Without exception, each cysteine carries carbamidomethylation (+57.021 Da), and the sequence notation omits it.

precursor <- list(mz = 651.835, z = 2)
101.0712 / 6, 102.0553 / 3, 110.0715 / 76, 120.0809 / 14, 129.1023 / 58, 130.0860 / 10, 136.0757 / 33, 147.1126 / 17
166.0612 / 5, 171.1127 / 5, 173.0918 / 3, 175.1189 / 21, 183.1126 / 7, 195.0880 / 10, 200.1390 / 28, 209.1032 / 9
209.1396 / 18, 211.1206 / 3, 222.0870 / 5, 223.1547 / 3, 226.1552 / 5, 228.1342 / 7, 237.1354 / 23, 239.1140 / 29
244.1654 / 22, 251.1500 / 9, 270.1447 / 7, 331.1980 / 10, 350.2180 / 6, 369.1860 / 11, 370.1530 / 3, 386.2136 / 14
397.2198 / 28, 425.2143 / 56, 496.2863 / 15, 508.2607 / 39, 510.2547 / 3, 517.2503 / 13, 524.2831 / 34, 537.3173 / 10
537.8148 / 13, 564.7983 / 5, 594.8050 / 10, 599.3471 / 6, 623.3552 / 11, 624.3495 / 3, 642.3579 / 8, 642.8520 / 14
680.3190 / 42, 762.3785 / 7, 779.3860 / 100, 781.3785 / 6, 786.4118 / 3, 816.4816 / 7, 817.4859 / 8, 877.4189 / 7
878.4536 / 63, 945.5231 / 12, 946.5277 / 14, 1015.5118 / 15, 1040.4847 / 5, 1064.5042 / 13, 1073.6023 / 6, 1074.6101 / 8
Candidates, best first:
1. SSLHVVYMPNR (prob. 0.99)
Mods: none
Bonds covered: 8 of 10
Protein match: Vitellogenin (NEMVEDRAFT_v1g205229, A7S177)
Residues: 1428-1438
Taxon: Nematostella vectensis
Observed mass: 1301.655 Da
Cleavage: one end was not made by the enzyme
Matched peaks: 110.0715 H immonium, 136.0757 Y immonium, 175.1189 y1, 209.1396 int. HV-CO, 223.1547 int. LH-CO, 237.1354 int. HV, 251.1500 int. LH, 270.1447 b3-H2O, 350.2180 int. LHV, 369.1860 y3-NH3, 386.2136 y3, 397.2198 a4, 425.2143 b4, 496.2863 a5, 508.2607 y8++, 517.2503 y4, 524.2831 b5, 564.7983 y9++, 623.3552 b6, 680.3190 y5, 779.3860 y6, 786.4118 b7, 878.4536 y7, 1015.5118 y8

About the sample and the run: Species sampled: Nematostella vectensis. The protein sample was treated with trypsin for digestion. The mass spectrometer used was Q Exactive, with HCD as the fragmentation method.